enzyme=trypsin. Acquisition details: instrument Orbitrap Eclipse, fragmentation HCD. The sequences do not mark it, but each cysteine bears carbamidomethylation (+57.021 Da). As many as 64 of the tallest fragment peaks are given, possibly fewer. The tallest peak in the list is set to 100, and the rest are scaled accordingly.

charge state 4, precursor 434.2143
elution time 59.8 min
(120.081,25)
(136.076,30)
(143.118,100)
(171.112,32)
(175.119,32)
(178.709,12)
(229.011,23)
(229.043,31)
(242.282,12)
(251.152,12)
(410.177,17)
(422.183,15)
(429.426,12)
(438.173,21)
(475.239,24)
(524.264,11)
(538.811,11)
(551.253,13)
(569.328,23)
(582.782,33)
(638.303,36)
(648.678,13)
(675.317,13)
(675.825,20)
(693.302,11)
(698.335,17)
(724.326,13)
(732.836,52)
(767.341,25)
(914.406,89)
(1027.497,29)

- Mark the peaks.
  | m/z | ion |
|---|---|
| 175.119 | y1 |
| 475.239 | y3 |
| 638.303 | y4 |
| 767.341 | y5 |
| 914.406 | y6 |
| 1027.497 | y7 |
| 582.782 | y8^2 |
| 675.317 | y10^2 |
| 732.836 | y11^2 |
| 171.112 | b2 |
| 724.326 | y11-NH3^2 |
| 143.118 | a2 |
| 251.152 | internal HL |
| 438.173 | internal DGQH |
| 120.081 | imm F |
| 136.076 | imm Y |
| 675.825 | y10^2 iso1 |

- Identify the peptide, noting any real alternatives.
  1) VAVDGQHLFEYYHR - 99%

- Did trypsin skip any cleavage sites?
  Missed cleavages: none.

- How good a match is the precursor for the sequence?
  The calculated value is m/z 434.2153, and the resulting error is -2.3 ppm.

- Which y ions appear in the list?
  y1, y3, y4, y5, y6, y7, y8, y10 and y11.

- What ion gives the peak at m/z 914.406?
  m/z 914.406 is y6: the last 6 residues (FEYYHR), charge 1+.